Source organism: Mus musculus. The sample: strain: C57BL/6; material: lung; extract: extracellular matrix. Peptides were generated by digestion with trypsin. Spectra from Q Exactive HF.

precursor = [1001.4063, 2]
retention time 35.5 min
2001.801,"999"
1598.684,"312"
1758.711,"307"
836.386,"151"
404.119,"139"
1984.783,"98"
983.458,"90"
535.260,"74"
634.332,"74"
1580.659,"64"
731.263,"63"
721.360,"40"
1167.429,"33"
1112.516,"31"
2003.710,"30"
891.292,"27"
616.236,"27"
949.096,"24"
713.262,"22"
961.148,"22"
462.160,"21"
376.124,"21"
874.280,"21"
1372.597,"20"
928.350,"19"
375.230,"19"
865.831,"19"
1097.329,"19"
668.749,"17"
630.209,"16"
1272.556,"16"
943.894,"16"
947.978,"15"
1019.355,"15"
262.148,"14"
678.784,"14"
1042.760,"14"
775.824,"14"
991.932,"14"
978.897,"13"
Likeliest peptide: DQC[Carbamidomethyl]PETC[Carbamidomethyl]QFN[Deamidated]SVC[Carbamidomethyl]LSR (prob. 99%)
Calculated mass: 2000.8026 Da
Error: -2.3 ppm
Share of listed intensity explained: 86%
Bonds covered: 13 of 15
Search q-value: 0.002
Species: Mus musculus
Observed mass: 2000.798 Da
Order taken from the database: P4-E5, S15-R16
Ions assigned:
2001.801,"999" "precursor+"
1598.684,"312" "y13+"
1758.711,"307" "y14+"
836.386,"151" "y7+"
404.119,"139" "b3+"
1984.783,"98" "?"
983.458,"90" "y8+"
535.260,"74" "y4+"
634.332,"74" "y5+"
1580.659,"64" "y13-H2O+"
731.263,"63" "b6+"
721.360,"40" "y6+"
1167.429,"33" "?"
1112.516,"31" "?"
2003.710,"30" "?"
891.292,"27" "b7+"
616.236,"27" "int. PETC[Carbamidomethyl]Q"
949.096,"24" "?"
713.262,"22" "b6-H2O+"
961.148,"22" "?"
462.160,"21" "int. N[Deamidated]SVC[Carbamidomethyl]"
376.124,"21" "a3+"
874.280,"21" "b7-NH3+"
1372.597,"20" "y11+"
928.350,"19" "?"
375.230,"19" "y3+"
865.831,"19" "?"
1097.329,"19" "?"
668.749,"17" "?"
630.209,"16" "b5+"
1272.556,"16" "?"
943.894,"16" "y15++"
947.978,"15" "?"
1019.355,"15" "b8+"
262.148,"14" "y2+"
678.784,"14" "?"
1042.760,"14" "?"
775.824,"14" "?"
991.932,"14" "?"
978.897,"13" "?"